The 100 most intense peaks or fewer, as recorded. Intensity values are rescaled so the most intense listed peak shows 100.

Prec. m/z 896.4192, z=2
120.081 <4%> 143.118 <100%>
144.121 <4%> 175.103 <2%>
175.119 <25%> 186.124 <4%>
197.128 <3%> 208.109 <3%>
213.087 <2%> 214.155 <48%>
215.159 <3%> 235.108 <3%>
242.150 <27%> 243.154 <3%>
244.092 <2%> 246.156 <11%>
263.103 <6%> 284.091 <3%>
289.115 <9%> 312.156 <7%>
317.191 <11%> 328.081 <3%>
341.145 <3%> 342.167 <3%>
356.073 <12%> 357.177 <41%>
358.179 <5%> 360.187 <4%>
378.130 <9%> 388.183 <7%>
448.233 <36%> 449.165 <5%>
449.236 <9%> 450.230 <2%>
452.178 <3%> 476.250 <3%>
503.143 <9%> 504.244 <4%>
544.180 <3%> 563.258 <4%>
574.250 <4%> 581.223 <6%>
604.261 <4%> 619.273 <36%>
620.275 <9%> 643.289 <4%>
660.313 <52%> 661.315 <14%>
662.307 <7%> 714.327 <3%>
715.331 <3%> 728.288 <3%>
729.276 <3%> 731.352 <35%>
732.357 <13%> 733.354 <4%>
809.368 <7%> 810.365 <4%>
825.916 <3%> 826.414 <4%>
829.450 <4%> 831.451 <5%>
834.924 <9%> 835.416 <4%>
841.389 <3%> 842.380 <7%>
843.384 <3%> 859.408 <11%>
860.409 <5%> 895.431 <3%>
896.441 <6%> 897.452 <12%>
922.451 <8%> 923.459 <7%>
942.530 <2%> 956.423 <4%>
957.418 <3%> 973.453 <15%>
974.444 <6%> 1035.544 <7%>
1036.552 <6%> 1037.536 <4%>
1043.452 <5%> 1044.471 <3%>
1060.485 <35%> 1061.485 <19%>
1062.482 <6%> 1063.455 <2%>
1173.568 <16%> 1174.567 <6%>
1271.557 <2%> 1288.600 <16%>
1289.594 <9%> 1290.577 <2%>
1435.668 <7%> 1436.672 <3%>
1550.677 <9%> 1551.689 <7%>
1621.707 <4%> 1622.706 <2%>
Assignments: imm. F = 120.081, a1+ = 143.118, a1+ 13C = 144.121, y1+ = 175.119, internal PD = 213.087, a2+ = 214.155, a2+ 13C = 215.159, internal DF-CO = 235.108, b2+ = 242.150, b2+ 13C = 243.154, y2+ = 246.156, internal DF = 263.103, y3+ = 317.191, b3+ = 357.177, b3+ 13C = 358.179, internal DFD = 378.130, y4+ = 448.233, internal ADFD = 449.165, y4+ 13C = 449.236, a4+ = 476.250, b4+ = 504.244, y5+ = 563.258, b5+ = 619.273, b5+ 13C = 620.275, y6-NH3+ = 643.289, y6+ = 660.313, y6+ 13C = 661.315, y7-NH3+ = 714.327, y7+ = 731.352, y7+ 13C = 732.357, y7+ 13C2 = 733.354, y8-NH3+ = 842.380, y8-NH3+ 13C = 843.384, y8+ = 859.408, y8+ 13C = 860.409, y9-NH3+ = 956.423, y9-NH3+ 13C = 957.418, y9+ = 973.453, y10-NH3+ = 1043.452, b9-NH3+ = 1044.471, y10+ = 1060.485, y10+ 13C = 1061.485, y10+ 13C2 = 1062.482, y11+ = 1173.568, y11+ 13C = 1174.567, y12-NH3+ = 1271.557, y12+ = 1288.600, y12+ 13C = 1289.594, y13+ = 1435.668, y13+ 13C = 1436.672, y14+ = 1550.677, y14+ 13C = 1551.689
Peptide candidates:
1. (+57.02)-IADFDLSNQAPDMAAR (moderate)

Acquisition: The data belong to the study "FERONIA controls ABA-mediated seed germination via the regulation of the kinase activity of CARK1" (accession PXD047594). Organism of origin: Arabidopsis thaliana. Experimental condition: material: immunoprecipitated protein; extract: immunoprecipitation, tryptic digest. Proteins were proteolysed with trypsin. Recorded with HCD fragmentation (instrument: Q Exactive HF).